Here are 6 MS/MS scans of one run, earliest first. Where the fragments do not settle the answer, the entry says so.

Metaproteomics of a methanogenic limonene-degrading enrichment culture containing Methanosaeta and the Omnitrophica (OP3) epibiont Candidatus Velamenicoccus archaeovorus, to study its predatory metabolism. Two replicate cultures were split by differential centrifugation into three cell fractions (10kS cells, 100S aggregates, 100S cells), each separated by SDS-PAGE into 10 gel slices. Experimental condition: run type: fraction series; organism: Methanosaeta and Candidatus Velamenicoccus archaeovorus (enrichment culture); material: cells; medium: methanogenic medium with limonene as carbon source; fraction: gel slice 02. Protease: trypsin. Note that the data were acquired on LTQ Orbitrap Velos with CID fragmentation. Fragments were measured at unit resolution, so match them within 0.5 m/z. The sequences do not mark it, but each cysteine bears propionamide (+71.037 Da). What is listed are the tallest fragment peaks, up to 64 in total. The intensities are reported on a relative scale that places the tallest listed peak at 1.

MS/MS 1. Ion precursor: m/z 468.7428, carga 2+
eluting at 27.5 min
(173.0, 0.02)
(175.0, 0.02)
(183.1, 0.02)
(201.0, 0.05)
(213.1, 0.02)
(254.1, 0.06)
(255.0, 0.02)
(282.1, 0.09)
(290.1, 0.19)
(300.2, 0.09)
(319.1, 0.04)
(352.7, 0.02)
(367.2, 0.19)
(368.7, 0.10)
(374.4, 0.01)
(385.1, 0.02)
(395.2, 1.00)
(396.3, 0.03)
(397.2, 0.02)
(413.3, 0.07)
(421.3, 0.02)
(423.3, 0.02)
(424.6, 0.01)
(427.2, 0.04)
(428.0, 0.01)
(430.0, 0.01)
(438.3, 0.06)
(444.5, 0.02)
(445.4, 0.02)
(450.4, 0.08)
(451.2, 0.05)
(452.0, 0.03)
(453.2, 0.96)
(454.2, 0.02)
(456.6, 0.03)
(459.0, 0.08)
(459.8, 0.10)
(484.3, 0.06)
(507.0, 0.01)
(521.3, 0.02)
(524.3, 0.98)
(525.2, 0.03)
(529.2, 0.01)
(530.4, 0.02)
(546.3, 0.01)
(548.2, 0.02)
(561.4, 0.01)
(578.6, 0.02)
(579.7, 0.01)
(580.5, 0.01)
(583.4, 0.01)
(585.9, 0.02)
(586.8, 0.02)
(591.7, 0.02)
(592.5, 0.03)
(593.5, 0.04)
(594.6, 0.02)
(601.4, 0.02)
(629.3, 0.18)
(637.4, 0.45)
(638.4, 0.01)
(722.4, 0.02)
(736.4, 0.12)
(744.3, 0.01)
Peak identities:
290.1 y2
453.2 y3
524.3 y4
637.4 y5
319.1 y5^2
736.4 y6
368.7 y6^2
201.0 b2
300.2 b3
413.3 b4
484.3 b5
183.1 b2-H2O
282.1 b3-H2O
629.3 b6-H2O
395.2 b4-H2O or y7-H2O^2
459.8 p-H2O^2
454.2 y3+i
525.2 y4+i
638.4 y5+i
Candidate: EAVLAYDR [0.99]
Formula: C41H65N11O14 | Explained intensity: 79% | Cleavages seen: 5 of 7

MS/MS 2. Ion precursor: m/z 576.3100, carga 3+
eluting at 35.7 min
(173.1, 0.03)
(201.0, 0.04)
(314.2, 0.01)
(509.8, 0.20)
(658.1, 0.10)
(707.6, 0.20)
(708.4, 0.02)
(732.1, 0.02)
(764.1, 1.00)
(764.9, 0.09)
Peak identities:
658.1 y11^2
707.6 y12^2
764.1 y13^2
509.8 y13^3
201.0 b2
314.2 b3
173.1 a2
Candidate: TVIVNM(ox)DLAHQTLQK [0.60]

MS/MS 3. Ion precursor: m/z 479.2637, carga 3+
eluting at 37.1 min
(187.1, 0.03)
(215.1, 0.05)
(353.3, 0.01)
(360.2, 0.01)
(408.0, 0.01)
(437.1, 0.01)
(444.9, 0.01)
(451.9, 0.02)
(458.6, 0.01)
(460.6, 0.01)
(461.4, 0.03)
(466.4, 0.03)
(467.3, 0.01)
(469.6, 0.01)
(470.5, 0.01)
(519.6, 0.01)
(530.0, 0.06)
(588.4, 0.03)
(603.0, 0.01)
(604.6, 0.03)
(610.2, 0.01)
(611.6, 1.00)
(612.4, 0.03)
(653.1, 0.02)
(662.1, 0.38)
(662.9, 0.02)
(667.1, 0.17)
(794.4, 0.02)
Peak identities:
611.6 y10^2
662.1 y11^2
215.1 b2
588.4 b10^2
187.1 a2
Candidate: ITYAQLEKEVNK [0.90]
Formula: C64H106N16O21 | Explained intensity: 72% | Cleavages seen: 3 of 11

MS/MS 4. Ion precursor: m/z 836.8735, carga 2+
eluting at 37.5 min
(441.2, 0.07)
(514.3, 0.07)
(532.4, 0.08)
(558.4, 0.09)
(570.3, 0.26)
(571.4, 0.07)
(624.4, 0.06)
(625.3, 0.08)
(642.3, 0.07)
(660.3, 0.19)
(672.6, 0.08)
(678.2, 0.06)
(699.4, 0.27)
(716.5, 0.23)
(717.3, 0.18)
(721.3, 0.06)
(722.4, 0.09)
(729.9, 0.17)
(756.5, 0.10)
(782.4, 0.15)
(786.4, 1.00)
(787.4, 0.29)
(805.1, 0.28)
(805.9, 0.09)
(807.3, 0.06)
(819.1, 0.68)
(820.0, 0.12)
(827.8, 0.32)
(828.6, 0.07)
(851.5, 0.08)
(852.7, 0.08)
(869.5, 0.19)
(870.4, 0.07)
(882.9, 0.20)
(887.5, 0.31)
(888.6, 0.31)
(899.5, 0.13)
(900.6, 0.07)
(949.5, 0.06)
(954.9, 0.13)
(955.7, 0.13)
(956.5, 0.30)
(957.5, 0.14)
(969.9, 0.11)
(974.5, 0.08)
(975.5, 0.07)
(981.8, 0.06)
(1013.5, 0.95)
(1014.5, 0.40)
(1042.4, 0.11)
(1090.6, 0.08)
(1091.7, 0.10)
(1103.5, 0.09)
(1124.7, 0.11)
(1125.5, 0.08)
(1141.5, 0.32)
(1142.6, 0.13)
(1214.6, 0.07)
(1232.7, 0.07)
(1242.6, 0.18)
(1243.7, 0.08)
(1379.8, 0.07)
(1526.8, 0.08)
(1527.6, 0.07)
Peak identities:
441.2 y3
570.3 y4
699.4 y5
786.4 y6
899.5 y7
956.5 y8
1013.5 y9
1141.5 y10
1242.6 y11
729.9 y13^2
532.4 b5
660.3 b6
887.5 b9
974.5 b10
1103.5 b11
1232.7 b12
1379.8 b13
1526.8 b14
514.3 b5-H2O
642.3 b6-H2O
1214.6 b12-H2O
827.8 p-H2O^2
787.4 y6+i
900.6 y7+i
957.5 y8+i
1014.5 y9+i
1142.6 y10+i
1243.7 y11+i
1527.6 b14+i
Candidate: VDDTTQGGISEEFM(ox)K [0.99]
Formula: C69H109N17O29S | Explained intensity: 58% | Cleavages seen: 12 of 14

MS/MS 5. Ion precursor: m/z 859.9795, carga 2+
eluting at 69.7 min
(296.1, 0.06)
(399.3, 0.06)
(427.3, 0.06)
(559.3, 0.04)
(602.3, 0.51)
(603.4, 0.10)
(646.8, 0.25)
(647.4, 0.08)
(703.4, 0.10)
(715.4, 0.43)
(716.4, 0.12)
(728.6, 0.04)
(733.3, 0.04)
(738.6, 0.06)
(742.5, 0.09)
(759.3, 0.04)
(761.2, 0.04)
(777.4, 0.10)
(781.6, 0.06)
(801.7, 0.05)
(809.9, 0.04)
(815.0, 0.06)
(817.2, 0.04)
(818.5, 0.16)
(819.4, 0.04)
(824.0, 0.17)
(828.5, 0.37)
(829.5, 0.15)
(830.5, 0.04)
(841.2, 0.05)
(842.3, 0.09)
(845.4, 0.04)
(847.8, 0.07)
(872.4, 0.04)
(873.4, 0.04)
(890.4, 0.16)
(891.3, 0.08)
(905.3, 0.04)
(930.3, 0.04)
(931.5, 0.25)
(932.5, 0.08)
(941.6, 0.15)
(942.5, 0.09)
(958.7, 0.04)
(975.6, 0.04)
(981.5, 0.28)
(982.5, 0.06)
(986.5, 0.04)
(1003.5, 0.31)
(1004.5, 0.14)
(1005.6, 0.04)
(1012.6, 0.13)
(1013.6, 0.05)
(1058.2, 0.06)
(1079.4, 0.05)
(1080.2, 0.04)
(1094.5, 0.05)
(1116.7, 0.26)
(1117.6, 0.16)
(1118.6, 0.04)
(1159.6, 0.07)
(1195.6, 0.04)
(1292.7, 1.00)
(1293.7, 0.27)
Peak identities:
761.2 y6
818.5 y7
981.5 y8
1094.5 y9
1195.6 y10
1292.7 y11
646.8 y11^2
703.4 y12^2
427.3 b4
738.6 b7
958.7 b9
296.1 b3-H2O
399.3 a4
819.4 y7+i
982.5 y8+i
1293.7 y11+i
Candidate: ISIIPTLYGENMVIR [0.99]
Formula: C78H131N19O22S | Explained intensity: 33% | Cleavages seen: 7 of 14

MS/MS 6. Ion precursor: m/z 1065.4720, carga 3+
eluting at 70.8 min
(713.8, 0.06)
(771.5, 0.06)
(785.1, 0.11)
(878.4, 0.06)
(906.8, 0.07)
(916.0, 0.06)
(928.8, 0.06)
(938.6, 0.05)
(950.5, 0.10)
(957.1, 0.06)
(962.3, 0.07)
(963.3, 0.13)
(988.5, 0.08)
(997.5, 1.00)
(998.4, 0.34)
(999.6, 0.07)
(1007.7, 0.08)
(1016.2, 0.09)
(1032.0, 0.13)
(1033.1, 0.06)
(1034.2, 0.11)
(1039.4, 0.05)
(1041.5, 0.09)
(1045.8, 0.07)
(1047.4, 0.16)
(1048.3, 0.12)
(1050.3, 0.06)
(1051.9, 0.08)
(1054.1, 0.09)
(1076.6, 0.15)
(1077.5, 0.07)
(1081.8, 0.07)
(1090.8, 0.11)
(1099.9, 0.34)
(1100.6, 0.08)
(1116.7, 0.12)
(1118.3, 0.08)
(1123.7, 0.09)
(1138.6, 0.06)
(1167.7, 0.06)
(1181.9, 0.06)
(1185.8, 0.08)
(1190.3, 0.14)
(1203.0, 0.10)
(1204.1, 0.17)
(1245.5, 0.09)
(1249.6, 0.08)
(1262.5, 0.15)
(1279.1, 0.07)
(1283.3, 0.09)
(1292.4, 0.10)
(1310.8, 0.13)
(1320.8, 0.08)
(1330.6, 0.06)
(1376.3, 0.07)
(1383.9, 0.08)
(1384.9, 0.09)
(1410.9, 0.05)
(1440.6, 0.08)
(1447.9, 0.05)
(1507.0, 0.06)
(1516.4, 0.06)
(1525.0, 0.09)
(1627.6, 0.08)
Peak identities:
997.5 y9
1116.7 y22^2
1190.3 y23^2
1262.5 y25^2
963.3 b9
1076.6 b10
957.1 b19^2
1099.9 b22^2
1525.0 b30^2
1310.8 y26-H2O^2
1034.2 b21-H2O^2
1090.8 b22-H2O^2
785.1 y16^2 or y7
1440.6 y14 or b14
998.4 y9+i
1077.5 b10+i
Candidate: GELQEDGSFLGSYGWGATGDGIPDDYSSSVK [0.90]
Formula: C139H200N34O53 | Explained intensity: 45% | Cleavages seen: 7 of 30